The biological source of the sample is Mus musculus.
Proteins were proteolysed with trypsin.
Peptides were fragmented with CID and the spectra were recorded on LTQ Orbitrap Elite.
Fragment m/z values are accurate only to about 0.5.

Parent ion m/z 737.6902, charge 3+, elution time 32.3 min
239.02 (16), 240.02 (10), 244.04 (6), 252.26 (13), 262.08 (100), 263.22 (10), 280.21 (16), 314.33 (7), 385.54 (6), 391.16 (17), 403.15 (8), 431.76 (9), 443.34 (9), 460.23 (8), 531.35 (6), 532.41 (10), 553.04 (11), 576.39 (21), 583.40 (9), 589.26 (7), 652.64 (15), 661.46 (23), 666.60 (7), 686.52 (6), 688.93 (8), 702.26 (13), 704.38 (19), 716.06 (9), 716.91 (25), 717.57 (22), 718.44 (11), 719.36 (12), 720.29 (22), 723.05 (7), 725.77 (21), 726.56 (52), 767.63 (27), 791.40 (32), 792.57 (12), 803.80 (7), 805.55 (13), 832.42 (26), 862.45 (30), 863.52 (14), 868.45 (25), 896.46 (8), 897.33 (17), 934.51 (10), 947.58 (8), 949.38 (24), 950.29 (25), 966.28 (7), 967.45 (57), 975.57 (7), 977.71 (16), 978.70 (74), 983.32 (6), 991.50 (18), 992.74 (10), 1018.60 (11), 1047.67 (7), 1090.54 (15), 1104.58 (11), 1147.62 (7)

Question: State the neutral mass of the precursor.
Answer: Computed: 2210.049 Da. Method: (m/z − 1.00728) × 3.

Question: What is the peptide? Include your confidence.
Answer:
- QKYEETQAELEASQK[Carbamidomethyl]ESR (confidence 0.85)
- QKYEETQAELEASQKE[Carbamidomethyl]SR (confidence 0.05)
These differ only in where the modification sits.

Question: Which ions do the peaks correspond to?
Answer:
ion	m/z
y2	262.08
y6	791.40
y7	862.45
y13 2+	767.63
y12 2+	716.91
y4	576.39
y5	704.38
y8	991.50
y3	391.16
y16 3+ or y11 2+	652.64
y7 M+1	863.52
y6 M+1	792.57
y9 2+	553.04
y9	1104.58
y7 2+	431.76
y15 2+	896.46
b3-NH3	403.15
b16 2+	975.57
b4-H2O	531.35

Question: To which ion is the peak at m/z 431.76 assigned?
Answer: m/z 431.76 is assigned as y7 2+, that is, the last 7 residues (ASQKESR), charge 2+.

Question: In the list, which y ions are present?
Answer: y2, y3, y4, y5, y6, y7, y8, y9, y12, y13 and y15.